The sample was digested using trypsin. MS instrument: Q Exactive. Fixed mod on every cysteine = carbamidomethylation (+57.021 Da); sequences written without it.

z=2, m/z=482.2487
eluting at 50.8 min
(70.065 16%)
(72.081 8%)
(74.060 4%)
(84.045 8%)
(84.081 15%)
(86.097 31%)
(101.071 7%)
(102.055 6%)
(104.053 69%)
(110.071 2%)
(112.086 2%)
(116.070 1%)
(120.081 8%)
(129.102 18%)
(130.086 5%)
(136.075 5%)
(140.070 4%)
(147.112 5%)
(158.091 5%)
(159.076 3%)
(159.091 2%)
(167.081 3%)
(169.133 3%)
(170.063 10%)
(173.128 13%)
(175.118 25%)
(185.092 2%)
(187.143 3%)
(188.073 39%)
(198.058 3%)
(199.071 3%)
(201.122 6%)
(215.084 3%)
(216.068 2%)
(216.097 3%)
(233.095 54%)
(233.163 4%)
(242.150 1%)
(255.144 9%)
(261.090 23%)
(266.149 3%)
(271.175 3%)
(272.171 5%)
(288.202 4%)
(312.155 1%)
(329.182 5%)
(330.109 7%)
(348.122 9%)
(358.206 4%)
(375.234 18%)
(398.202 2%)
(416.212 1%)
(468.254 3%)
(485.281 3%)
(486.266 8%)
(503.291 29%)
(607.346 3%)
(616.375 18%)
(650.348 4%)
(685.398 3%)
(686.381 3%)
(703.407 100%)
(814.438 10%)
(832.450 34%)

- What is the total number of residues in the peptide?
  The peptide is 8 residues long.

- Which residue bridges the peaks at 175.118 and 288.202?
  A residue mass of 113.084, that of leucine or isoleucine (L/I), matches the observed gap of 113.084.

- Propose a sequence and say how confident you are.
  {"MESLQSIR": "secure, 99%"}

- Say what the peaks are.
  703.407 -> y6, 104.053 -> M immonium, 233.095 -> a2, 832.450 -> y7, 86.097 -> L/I immonium, 503.291 -> y4, 175.118 -> y1, 261.090 -> b2, 375.234 -> y3, 616.375 -> y5, 173.128 -> int SL-CO, 814.438 -> y7-H2O, 348.122 -> b3, 486.266 -> y4-NH3, 84.045 -> E-H2O immonium, 330.109 -> b3-H2O, 101.071 -> Q immonium, 201.122 -> int SL, 102.055 -> E immonium, 158.091 -> y1-NH3, 329.182 -> int SLQ, 358.206 -> y3-NH3, 288.202 -> y2, 685.398 -> y6-H2O, 485.281 -> y4-H2O, 686.381 -> y6-NH3, 216.097 -> int QS, 271.175 -> y2-NH3, 112.086 -> R-NH3 immonium, 416.212 -> int SLQS, 242.150 -> int LQ

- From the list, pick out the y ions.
  y1, y2, y3, y4, y5, y6 and y7.

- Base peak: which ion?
  Assignment for m/z 703.407: y6, i.e. the last 6 residues (SLQSIR), charge 1+.

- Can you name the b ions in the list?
  b2 and b3.

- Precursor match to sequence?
  The error is -2.8 ppm relative to the theoretical m/z of 482.2500.